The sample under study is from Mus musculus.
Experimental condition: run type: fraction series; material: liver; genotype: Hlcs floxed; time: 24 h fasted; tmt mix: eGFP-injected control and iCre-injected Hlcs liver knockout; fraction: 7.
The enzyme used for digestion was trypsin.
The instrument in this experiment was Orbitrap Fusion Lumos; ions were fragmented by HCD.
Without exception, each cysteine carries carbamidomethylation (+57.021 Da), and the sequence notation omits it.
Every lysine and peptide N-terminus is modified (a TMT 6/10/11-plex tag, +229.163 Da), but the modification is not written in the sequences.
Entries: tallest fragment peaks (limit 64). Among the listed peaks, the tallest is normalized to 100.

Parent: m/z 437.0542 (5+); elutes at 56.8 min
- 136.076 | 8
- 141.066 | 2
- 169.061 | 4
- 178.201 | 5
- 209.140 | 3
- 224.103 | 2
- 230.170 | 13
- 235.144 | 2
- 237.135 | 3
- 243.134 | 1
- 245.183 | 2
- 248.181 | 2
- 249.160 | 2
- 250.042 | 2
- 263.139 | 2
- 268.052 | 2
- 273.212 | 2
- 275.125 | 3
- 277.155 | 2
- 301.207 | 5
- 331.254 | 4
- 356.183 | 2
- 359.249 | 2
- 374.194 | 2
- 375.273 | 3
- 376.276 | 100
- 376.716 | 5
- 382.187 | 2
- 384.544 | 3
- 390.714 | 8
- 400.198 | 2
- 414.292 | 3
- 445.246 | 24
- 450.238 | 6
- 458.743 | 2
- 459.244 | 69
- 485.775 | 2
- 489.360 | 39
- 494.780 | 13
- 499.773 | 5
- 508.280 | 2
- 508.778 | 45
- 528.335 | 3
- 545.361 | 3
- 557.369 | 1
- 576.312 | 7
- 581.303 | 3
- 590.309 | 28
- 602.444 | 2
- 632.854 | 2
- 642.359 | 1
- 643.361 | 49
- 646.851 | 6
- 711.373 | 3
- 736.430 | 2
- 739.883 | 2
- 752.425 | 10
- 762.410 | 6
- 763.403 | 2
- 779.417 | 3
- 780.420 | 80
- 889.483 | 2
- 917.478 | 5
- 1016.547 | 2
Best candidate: ALNDHHVYLEGTLLK
Posterior probability: 0.99
Modifications: only the fixed ones
Formula: C94[13C]8H163N23[15N]2O27
Intensity explained: 84%
Backbone bonds with an ion: 14 of 14
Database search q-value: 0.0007
Protein: Fructose-bisphosphate aldolase B (Aldob, Q91Y97)
Protein positions: 216-230
Taxon: Mus musculus
Peak annotations: 376.276 (y(1)), 489.360 (y(2)), 245.183 (y(2)^2), 602.444 (y(3)), 301.207 (b(1)), 414.292 (b(2)), 528.335 (b(3)), 643.361 (b(4)), 780.420 (b(5)), 390.714 (b(5)^2), 917.478 (b(6)), 459.244 (b(6)^2), 1016.547 (b(7)), 508.778 (b(7)^2), 590.309 (b(8)^2), 646.851 (b(9)^2), 711.373 (b(10)^2), 739.883 (b(11)^2), 359.249 (y(1)-17), 762.410 (b(5)-18), 450.238 (b(6)-18^2), 499.773 (b(7)-18^2), 581.303 (b(8)-18^2), 273.212 (a(1)), 752.425 (a(5)), 889.483 (a(6)), 209.140 (internal HV-28), 235.144 (internal VY-28), 237.135 (internal HV), 243.134 (internal LE), 249.160 (internal YL-28), 263.139 (internal VY), 275.125 (internal HH), 277.155 (internal YL), 374.194 (internal HHV), 400.198 (internal HVY), 136.076 (Y immonium), 230.170 (intact tag)